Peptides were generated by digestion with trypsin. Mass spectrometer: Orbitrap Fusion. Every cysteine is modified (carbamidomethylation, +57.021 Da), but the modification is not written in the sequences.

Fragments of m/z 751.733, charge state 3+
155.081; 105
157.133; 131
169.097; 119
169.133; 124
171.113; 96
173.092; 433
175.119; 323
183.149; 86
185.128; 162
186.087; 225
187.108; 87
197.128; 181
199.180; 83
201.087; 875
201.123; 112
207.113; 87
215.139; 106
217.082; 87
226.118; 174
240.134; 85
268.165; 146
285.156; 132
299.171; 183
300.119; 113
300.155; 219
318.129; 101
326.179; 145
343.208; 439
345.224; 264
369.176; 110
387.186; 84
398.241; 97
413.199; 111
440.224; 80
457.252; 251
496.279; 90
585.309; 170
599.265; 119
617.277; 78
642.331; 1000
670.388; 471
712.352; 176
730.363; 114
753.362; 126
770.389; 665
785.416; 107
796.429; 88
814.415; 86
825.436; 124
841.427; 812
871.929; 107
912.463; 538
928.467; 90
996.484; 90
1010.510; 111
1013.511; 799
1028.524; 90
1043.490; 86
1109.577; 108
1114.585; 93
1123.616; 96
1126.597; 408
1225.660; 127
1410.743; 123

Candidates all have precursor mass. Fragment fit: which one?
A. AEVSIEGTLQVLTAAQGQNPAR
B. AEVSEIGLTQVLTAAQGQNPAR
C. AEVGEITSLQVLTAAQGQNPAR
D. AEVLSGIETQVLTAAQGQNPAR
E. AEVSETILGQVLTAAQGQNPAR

E

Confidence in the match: 0.99
Marked peaks: int. PA (169.097), int. LG (171.113), a2 (173.092), y1 (175.119), int. GQ (186.087), int. VS (187.108), int. TI-H2O (197.128), b2 (201.087), int. TI (215.139), int. SE (217.082), int. GQV (285.156), int. LGQ (299.171), int. SET-H2O (300.119), b3 (300.155), int. SET (318.129), y3-NH3 (326.179), y3 (343.208), b4-H2O (369.176), b4 (387.186), int. LGQV (398.241), y4-NH3 (440.224), y4 (457.252), y5 (585.309), b6-H2O (599.265), b6 (617.277), y6 (642.331), b7-H2O (712.352), b7 (730.363), y7-NH3 (753.362), y7 (770.389), b8-H2O (825.436), y8 (841.427), y9 (912.463), y10-NH3 (996.484), b10-H2O (1010.510), y10 (1013.511), b10 (1028.524), b11-H2O (1109.577), y11 (1126.597), y12 (1225.660), y14 (1410.743)